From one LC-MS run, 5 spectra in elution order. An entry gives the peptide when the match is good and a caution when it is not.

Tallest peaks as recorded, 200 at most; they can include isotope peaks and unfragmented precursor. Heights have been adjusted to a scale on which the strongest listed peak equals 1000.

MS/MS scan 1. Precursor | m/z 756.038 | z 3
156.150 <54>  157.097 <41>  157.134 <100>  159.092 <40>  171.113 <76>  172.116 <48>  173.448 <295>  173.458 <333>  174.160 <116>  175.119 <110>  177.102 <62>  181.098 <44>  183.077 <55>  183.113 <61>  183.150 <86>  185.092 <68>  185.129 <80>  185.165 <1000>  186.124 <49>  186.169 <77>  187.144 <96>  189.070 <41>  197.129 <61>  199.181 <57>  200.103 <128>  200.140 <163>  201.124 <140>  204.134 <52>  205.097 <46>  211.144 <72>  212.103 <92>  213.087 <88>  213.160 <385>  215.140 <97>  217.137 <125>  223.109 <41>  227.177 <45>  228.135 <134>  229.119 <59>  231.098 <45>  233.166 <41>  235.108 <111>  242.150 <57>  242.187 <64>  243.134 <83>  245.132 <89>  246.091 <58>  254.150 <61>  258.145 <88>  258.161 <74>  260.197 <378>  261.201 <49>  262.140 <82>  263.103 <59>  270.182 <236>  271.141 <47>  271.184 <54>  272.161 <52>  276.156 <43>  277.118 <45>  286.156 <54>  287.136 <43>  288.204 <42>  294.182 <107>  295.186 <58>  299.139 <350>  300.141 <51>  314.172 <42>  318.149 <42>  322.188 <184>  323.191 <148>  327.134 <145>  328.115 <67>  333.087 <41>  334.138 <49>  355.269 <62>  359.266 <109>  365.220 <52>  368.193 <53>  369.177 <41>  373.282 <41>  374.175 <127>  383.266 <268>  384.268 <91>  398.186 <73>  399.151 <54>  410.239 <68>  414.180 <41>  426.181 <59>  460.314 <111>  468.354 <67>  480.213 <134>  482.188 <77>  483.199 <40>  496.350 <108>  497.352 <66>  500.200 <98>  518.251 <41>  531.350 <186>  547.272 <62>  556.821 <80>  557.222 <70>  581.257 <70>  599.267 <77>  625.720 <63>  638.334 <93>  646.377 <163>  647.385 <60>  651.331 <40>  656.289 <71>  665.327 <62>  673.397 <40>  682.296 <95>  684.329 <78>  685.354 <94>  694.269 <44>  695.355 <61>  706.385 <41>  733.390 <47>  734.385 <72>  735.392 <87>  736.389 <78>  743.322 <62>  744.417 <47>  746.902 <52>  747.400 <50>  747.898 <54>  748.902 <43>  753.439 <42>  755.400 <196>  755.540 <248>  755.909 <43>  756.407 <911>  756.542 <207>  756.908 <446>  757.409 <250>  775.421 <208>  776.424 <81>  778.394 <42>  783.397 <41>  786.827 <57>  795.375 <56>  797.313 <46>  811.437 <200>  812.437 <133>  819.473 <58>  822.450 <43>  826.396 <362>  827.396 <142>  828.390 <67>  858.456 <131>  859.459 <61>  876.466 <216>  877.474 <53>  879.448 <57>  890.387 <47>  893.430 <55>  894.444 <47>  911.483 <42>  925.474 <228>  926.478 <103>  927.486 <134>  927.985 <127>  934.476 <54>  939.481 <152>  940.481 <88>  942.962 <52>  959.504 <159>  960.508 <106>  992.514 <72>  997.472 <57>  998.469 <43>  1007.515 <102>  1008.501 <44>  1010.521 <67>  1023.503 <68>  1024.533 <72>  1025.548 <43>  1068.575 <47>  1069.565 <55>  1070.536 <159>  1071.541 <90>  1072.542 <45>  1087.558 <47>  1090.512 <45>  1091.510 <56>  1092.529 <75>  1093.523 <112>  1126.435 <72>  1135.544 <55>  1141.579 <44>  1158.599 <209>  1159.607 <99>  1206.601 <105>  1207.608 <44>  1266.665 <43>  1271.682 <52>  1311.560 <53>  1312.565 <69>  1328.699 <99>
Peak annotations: 260.197 y2 | 359.266 y3 | 460.314 y4 | 531.350 y5 | 646.377 y6 | 775.421 y7 | 876.466 y8 | 1007.515 y9 | 1206.601 y11 | 171.113 b1 | 270.182 b2 | 890.387 b8 | 858.456 y8-H2O | 826.396 b8-CH4SO | 242.187 a2 | 261.201 y2 isotope | 271.184 b2 isotope | 647.385 y6 isotope | 776.424 y7 isotope | 827.396 b8-CH4SO isotope | 859.459 y8-H2O isotope | 877.474 y8 isotope | 1207.608 y11 isotope
ID: (cam)-LVMGGPMM(ox)GLAQMTEDATVIK
Match probability: 25%
Next best: (cam)-LVMGGPM(ox)MGLAQMTEDATVIK, 25%; (cam)-LVM(ox)GGPMMGLAQMTEDATVIK, 20%; (cam)-LVMGGPMMGLAQM(ox)TEDATVIK, 15%

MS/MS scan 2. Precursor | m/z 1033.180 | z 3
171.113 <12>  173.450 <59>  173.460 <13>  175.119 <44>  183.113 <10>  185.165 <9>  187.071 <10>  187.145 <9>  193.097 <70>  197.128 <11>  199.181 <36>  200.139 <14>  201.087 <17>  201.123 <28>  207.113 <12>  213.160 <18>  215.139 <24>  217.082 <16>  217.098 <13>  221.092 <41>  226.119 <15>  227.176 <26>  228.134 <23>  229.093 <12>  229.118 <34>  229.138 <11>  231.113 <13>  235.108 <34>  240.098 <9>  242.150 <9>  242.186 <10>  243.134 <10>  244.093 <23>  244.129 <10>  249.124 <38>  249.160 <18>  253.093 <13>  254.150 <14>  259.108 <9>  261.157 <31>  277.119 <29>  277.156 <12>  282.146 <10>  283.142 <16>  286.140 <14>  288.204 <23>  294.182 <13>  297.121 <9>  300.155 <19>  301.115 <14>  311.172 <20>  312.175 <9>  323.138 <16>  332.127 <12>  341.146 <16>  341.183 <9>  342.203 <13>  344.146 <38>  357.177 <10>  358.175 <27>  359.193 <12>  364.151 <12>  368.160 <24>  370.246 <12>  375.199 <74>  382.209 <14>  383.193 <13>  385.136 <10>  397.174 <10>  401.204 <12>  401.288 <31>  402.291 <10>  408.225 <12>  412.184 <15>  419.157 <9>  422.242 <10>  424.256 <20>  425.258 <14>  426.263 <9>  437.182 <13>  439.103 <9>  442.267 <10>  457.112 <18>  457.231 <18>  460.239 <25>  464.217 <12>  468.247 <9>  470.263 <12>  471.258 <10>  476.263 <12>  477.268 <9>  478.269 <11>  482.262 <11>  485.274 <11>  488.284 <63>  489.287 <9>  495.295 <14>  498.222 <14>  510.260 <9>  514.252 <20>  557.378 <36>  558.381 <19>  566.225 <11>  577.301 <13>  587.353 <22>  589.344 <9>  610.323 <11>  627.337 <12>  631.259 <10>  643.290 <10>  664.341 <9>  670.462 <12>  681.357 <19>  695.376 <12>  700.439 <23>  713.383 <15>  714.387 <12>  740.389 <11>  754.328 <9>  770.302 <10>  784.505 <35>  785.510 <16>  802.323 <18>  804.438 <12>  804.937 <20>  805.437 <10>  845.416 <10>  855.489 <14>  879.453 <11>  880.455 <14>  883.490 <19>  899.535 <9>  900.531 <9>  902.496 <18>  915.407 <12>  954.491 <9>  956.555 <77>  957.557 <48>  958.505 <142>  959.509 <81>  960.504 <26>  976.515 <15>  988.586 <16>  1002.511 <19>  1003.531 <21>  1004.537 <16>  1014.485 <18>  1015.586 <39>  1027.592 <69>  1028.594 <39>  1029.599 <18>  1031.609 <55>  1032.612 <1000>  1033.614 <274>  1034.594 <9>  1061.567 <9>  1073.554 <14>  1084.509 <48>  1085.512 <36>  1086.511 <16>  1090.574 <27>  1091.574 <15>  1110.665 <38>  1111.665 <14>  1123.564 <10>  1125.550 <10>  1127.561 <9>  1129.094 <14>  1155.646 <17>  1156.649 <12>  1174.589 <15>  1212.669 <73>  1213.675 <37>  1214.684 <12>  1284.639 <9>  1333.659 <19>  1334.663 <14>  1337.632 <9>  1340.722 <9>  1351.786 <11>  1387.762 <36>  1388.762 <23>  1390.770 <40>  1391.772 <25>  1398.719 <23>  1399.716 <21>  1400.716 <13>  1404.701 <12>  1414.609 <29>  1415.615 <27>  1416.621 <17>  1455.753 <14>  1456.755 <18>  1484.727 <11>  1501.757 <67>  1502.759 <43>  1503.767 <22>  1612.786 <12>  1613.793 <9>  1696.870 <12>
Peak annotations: 261.157 y2 | 375.199 y3 | 488.284 y4 | 587.353 y5 | 294.182 y5++ | 700.439 y6 | 902.496 y8 | 1090.574 y10 | 1333.659 y12 | 1404.701 y13 | 1501.757 y14 | 879.453 y16++ | 221.092 b2 | 368.160 b3 | 770.302 b7 | 244.129 y2-NH3 | 358.175 y3-NH3 | 471.258 y4-NH3 | 1073.554 y10-NH3 | 1484.727 y14-NH3 | 1612.786 y15-NH3 | 437.182 b4-H2O | 566.225 b5-H2O | 193.097 a2 | 282.146 internal EGI-H2O | 283.142 internal PAN | 286.140 internal GID | 300.155 internal EGI | 342.203 internal IDL | 344.146 internal DLD | 364.151 internal FSE | 370.246 internal IKQ | 412.184 internal PANE | 457.231 internal IDLD | 485.274 internal DIKQ | 489.287 y4 isotope | 1091.574 y10 isotope | 1334.663 y12 isotope | 1502.759 y14 isotope | 1503.767 y14 2nd isotope | 1613.793 y15-NH3 isotope
ID: GYFSEEGIDLDIKQPANESTSDLVINNK as its M+1 isotope
Match probability: 90%

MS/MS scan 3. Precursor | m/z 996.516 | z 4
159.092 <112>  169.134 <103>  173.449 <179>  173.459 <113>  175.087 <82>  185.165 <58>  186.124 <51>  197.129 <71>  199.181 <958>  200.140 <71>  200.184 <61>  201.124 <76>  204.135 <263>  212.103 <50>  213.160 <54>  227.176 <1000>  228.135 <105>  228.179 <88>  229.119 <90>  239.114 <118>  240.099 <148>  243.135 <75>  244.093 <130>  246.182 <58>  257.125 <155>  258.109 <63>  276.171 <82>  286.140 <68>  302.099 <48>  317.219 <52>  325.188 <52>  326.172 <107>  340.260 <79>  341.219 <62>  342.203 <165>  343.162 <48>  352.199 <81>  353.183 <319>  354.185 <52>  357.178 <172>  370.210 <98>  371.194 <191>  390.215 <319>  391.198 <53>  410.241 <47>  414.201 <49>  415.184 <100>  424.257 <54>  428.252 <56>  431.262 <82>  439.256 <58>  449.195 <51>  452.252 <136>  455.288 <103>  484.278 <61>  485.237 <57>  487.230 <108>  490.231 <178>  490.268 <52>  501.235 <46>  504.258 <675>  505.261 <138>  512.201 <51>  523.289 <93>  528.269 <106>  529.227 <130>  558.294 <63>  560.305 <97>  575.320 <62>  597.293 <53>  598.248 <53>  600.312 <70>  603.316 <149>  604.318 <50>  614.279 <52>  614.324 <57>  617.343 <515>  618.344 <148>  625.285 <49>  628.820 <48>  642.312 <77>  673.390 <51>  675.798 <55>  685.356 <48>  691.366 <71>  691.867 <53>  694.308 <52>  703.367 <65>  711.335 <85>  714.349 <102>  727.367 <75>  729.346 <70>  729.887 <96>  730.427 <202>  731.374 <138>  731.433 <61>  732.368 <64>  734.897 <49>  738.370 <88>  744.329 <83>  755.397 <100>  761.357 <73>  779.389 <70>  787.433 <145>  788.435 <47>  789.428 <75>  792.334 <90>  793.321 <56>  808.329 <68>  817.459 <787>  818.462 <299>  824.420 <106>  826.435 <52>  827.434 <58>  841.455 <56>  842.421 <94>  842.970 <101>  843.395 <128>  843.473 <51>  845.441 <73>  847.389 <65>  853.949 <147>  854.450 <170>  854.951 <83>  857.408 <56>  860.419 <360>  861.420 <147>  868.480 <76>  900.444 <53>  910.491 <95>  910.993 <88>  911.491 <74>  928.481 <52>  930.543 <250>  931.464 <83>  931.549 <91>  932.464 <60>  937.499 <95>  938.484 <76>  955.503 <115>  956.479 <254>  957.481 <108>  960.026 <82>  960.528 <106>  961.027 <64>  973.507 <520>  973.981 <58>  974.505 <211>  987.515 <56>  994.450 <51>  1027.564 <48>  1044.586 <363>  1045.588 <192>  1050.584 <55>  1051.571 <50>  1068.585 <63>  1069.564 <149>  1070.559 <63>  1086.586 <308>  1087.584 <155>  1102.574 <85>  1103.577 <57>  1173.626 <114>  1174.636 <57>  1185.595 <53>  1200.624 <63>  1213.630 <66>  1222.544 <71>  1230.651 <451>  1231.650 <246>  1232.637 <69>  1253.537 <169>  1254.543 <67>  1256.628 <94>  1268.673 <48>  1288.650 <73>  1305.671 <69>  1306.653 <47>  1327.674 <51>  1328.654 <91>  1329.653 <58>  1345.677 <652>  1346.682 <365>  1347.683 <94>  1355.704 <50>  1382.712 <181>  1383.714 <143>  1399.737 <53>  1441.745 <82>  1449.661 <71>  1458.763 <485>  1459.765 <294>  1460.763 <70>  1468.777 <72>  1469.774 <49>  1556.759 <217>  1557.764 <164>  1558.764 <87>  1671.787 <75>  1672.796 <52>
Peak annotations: 246.182 y2 | 317.219 y3 | 431.262 y4 | 560.305 y5 | 673.390 y6 | 787.433 y7 | 1102.574 y10 | 1556.759 y14 | 1671.787 y15 | 900.444 y16++ | 973.981 y17++ | 257.125 b2 | 370.210 b3 | 1185.595 y21-NH3++ | 239.114 b2-H2O | 240.099 b2-NH3 | 352.199 b3-H2O | 353.183 b3-NH3 | 452.252 b4-NH3 | 523.289 b5-NH3 | 1268.673 b11-NH3 | 1382.712 b12-H2O | 354.185 b3-NH3 isotope | 788.435 y7 isotope | 1103.577 y10 isotope | 1383.714 b12-H2O isotope | 1557.764 y14 isotope | 1558.764 y14 2nd isotope | 1672.796 y15 isotope
ID: QQLVAVVDRFEN(deam)PVEIVVFKDPNNEESVNIENAVK
Match probability: 80%

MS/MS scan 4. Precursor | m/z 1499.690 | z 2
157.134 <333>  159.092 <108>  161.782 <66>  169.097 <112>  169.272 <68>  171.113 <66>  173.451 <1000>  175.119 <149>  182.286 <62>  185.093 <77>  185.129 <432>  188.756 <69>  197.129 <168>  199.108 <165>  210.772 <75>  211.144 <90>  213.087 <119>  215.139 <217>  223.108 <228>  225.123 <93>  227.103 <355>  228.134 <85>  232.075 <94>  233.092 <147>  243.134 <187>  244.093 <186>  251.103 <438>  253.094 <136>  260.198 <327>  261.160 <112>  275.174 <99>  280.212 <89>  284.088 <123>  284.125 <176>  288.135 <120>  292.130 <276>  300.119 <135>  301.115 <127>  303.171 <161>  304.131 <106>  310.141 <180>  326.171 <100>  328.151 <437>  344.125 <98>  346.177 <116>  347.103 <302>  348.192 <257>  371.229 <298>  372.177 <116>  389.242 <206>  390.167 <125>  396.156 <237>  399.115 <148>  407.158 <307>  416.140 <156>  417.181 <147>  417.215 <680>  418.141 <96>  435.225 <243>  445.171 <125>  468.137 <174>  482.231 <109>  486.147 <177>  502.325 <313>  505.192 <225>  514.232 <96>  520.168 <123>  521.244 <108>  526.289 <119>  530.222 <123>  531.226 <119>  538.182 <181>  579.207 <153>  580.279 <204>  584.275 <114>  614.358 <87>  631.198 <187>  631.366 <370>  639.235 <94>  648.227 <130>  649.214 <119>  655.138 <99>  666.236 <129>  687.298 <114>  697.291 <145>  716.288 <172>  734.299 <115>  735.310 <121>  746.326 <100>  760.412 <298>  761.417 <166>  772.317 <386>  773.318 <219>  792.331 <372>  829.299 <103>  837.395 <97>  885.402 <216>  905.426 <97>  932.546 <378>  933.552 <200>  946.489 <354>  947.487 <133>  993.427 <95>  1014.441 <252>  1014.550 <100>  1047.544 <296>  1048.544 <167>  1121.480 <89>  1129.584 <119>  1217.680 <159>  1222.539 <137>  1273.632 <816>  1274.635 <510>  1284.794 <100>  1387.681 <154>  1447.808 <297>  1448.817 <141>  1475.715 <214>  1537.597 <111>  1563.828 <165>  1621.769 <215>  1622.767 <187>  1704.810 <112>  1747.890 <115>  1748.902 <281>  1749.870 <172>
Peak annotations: 260.198 y2 | 389.242 y3 | 502.325 y4 | 631.366 y5 | 760.412 y6 | 946.489 y7 | 1047.544 y8 | 1273.632 y10 | 1387.681 y11 | 1621.769 y13 | 185.129 b2 | 348.192 b3 | 435.225 b4 | 371.229 y3-H2O | 417.215 b4-H2O | 580.279 b5-H2O | 157.134 a2 | 301.115 internal QN(deam)G | 310.141 internal PET-H2O | 328.151 internal PET | 372.177 internal EEI | 407.158 internal YQN(deam) | 416.140 internal QN(deam)GD | 417.181 internal ETW | 445.171 internal WEE | 514.232 internal PETW | 772.317 internal PETWEE | 159.092 immonium W | 761.417 y6 isotope | 773.318 internal PETWEE isotope | 947.487 y7 isotope | 1048.544 y8 isotope | 1274.635 y10 isotope | 1622.767 y13 isotope
ID: AIYSYQN(deam)GDSYIFSNPETWEEIELK as its M+1 isotope
Match probability: 85%

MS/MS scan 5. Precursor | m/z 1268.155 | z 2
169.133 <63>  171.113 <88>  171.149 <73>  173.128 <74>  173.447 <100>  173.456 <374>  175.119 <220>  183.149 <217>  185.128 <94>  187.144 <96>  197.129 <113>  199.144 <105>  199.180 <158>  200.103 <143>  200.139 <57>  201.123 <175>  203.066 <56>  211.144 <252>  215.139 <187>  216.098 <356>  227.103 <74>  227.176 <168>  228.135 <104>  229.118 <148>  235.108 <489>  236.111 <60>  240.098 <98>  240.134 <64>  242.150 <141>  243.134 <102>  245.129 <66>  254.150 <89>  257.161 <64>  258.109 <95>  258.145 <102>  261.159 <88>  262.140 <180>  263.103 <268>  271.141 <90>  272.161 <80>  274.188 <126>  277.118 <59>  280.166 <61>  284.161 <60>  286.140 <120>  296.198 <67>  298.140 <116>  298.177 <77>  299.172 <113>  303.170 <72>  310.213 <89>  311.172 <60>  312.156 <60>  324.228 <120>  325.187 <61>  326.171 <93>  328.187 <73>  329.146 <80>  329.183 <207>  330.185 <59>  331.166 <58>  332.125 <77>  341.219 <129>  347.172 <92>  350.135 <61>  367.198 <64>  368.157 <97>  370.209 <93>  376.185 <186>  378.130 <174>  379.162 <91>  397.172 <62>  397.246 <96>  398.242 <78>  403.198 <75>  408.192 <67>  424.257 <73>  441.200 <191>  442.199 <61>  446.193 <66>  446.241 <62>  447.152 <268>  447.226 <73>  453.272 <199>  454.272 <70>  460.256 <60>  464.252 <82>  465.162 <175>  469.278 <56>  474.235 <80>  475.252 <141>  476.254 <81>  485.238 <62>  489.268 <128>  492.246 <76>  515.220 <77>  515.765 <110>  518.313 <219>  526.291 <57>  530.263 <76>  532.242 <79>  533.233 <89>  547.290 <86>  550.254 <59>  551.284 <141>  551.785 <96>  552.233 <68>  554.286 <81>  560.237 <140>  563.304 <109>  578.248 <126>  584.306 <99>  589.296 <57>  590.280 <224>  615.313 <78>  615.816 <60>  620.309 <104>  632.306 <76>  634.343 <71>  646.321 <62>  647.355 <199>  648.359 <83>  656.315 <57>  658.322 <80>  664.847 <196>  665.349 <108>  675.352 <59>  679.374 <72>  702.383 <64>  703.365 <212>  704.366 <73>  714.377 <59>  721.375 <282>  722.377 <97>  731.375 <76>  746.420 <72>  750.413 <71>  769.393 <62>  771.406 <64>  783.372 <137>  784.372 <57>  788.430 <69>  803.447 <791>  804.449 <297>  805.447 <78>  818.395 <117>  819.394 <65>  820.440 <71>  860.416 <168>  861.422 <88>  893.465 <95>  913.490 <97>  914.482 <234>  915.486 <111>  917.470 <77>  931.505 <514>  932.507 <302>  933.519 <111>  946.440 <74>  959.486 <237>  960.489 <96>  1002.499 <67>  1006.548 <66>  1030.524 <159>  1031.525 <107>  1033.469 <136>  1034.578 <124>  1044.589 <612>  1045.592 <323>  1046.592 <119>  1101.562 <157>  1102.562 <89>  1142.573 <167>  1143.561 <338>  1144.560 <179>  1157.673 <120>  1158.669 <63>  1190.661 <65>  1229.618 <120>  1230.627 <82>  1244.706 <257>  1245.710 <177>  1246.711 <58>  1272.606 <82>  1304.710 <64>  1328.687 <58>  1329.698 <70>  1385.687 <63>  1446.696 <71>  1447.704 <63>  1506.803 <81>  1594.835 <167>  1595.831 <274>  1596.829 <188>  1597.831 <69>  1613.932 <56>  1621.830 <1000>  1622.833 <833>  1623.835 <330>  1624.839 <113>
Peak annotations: 262.140 y2 | 376.185 y4 | 489.268 y5 | 620.309 y6 | 783.372 y7 | 946.440 y8 | 1033.469 y9 | 1446.696 y13 | 185.128 b2 | 272.161 b3 | 492.246 b5 | 254.150 b3-H2O | 474.235 b5-H2O | 771.406 b8-H2O | 464.252 a5 | 784.372 y7 isotope | 1447.704 y13 isotope
ID: IASYGISPTVVAQTISYYMLGGDK as its M+1 isotope
Match probability: 85%

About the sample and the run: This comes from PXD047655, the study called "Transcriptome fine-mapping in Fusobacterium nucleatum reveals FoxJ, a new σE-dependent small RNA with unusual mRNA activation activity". The sample material stems from Fusobacterium nucleatum subsp. nucleatum ATCC 23726. Sample conditions: strain: ATCC 23726; material: cells; genome: NZ_CP028109.1. Protease: trypsin. For these measurements the instrument was Orbitrap Fusion and fragmentation was done by HCD.